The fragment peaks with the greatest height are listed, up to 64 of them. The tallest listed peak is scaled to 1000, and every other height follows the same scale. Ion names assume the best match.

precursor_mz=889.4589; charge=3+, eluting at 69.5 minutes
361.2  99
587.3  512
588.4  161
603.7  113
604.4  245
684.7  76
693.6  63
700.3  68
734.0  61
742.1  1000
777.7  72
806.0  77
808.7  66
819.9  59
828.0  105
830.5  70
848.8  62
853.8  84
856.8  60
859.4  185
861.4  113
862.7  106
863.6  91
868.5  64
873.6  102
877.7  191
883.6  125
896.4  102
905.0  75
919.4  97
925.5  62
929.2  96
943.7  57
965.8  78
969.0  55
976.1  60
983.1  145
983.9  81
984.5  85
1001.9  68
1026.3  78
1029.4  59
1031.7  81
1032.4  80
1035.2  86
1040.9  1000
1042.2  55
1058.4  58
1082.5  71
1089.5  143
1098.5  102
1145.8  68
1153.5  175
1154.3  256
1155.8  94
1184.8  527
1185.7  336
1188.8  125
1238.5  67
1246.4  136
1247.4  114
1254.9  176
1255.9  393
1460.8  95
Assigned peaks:
y3: 361.2
b3: 587.3
b3+i: 588.4
b4: 700.3
b11^2: 742.1
b12^2: 777.7
b13^2: 806.0
y7: 830.5
b14^2: 862.7
a6: 873.6
b15^2: 919.4
y8-H2O: 925.5
y8: 943.7
b16^2: 983.1
y19-H2O^2: 1031.7
y19^2: 1040.9
y20^2: 1098.5
b19^2: 1153.5
y11: 1184.8
y11+i: 1185.7
Putative peptide: [+229.1629]-ELDLSNNC[+57.0215]LGDAGILQLVESVR and a sodium ion in place of a proton (+21.982 Da), position not fixed by the fragments
Estimated confidence: 40%
Alternative assignments: something else 60%
Neutral mass: 2665.355 Da

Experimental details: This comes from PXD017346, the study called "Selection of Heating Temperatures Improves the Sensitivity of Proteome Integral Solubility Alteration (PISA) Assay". Sample from Homo sapiens. The study evaluates how the choice of heating temperatures affects the sensitivity of the proteome integral solubility alteration (PISA) thermal shift assay. Human cell line lysate was treated with a ligand (here 10 mM NAD) or control, heated at selected temperatures (52 and 54 °C), and the soluble fractions were compared by TMT-based quantitative proteomics. The sample: material: cell line lysate. The proteins underwent trypsin digestion. For these measurements the instrument was Orbitrap Fusion and fragmentation was done by CID. Fragment masses are of low resolution, good to about 0.5 m/z.